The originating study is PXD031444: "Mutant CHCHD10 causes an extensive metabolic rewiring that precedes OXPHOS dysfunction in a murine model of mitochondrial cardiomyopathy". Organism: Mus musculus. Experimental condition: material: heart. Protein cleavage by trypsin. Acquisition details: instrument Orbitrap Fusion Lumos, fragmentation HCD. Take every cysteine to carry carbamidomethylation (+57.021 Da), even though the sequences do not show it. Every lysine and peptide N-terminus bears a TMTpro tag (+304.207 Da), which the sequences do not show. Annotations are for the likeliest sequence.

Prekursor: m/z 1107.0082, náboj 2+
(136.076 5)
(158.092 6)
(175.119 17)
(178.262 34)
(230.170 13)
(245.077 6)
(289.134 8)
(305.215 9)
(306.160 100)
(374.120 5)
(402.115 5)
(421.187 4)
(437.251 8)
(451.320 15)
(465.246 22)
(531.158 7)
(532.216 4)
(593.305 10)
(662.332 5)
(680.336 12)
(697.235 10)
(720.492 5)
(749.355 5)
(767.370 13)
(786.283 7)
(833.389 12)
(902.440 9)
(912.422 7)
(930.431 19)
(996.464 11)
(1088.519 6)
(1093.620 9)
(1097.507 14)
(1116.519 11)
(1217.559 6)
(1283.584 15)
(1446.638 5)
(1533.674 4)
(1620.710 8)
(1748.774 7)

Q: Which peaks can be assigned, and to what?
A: 175.119 [y(1) +R] | 306.160 [y(2) +M] | 421.187 [y(3) +D] | 662.332 [y(5) +IQ] | 833.389 [y(7) +GN] | 996.464 [y(8) +Y] | 1097.507 [y(9) +T] | 1283.584 [y(10) +W] | 1446.638 [y(11) +Y] | 1533.674 [y(12) +S] | 1620.710 [y(13) +S] | 1748.774 [y(14) +Q] | 465.246 [b(1) +C] | 593.305 [b(2) +Q] | 680.336 [b(3) +S] | 767.370 [b(4) +S] | 930.431 [b(5) +Y] | 1116.519 [b(6) +W] | 1217.559 [b(7) +T] | 158.092 [y(1)-NH3] | 289.134 [y(2)-NH3] | 532.216 [y(4)-NH3] | 749.355 [b(4)-H2O] | 912.422 [b(5)-H2O] | 437.251 [a(1)] | 902.440 [a(5)] | 1088.519 [a(6)] | 136.076 [Imm-Y] | 305.215 [intact tag]

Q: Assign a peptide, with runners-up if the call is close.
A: CQSSYWTYGNIQDMR
Probability correct: 0.99

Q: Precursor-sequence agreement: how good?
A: Theory gives m/z 1107.0074; the error is then +0.7 ppm.

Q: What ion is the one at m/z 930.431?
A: The ion b(5) accounts for m/z 930.431: the first 5 residues (CQSSY), charge 1+.

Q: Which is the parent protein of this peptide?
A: Laminin subunit alpha-2 (Lama2, Q60675), residues 523 to 537.

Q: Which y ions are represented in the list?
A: y1, y2, y3, y5, y7, y8, y9, y10, y11, y12, y13 and y14.